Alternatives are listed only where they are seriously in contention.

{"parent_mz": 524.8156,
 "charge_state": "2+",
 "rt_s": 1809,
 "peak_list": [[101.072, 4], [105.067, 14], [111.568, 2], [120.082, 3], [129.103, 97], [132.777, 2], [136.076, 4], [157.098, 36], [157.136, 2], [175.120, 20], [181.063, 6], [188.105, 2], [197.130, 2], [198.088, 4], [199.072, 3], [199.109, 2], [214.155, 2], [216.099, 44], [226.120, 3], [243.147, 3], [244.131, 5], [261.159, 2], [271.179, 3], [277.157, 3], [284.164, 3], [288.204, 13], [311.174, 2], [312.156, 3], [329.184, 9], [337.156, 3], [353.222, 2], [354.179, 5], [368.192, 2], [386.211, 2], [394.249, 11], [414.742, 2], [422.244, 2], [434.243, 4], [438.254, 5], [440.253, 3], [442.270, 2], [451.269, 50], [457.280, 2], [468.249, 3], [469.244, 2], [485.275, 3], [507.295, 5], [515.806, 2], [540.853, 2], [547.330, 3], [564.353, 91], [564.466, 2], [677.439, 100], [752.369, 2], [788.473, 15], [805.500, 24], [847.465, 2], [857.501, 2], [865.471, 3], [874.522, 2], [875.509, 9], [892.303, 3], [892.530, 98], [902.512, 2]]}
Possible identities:
- GVSQLLYLR (99%)
Modifications: none; Intensity explained: 87%; Cleavages seen: 7 of 8; Precursor neutral mass: 1047.617 Da
Peaks accounted for: 101.072 is imm. Q; 129.103 is a2; 136.076 is imm. Y; 157.098 is b2; 175.120 is y1; 188.105 is internal SQ-CO; 198.088 is internal SQ-H2O; 216.099 is internal SQ; 226.120 is b3-H2O; 244.131 is b3; 271.179 is y2-NH3; 277.157 is internal LY; 288.204 is y2; 311.174 is internal SQL-H2O; 329.184 is internal SQL; 354.179 is b4-H2O; 434.243 is y3-NH3; 438.254 is y7-NH3^2+; 442.270 is internal SQLL; 451.269 is y3; 457.280 is a5; 468.249 is b5-NH3; 485.275 is b5; 515.806 is precursor-H2O^2+; 547.330 is y4-NH3; 564.353 is y4; 677.439 is y5; 788.473 is y6-NH3; 805.500 is y6; 874.522 is y7-H2O; 875.509 is y7-NH3; 892.530 is y7

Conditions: Experimental condition: material: cells; genotype: wild type; treatment: electron donor: ethanol; dose: 20 mM; medium: sulfate basal medium with cobalt and vitamin B12; time: mid-exponential phase. Peptides were generated by digestion with trypsin. Tandem mass spectra were obtained on Orbitrap Exploris 480 by means of HCD fragmentation.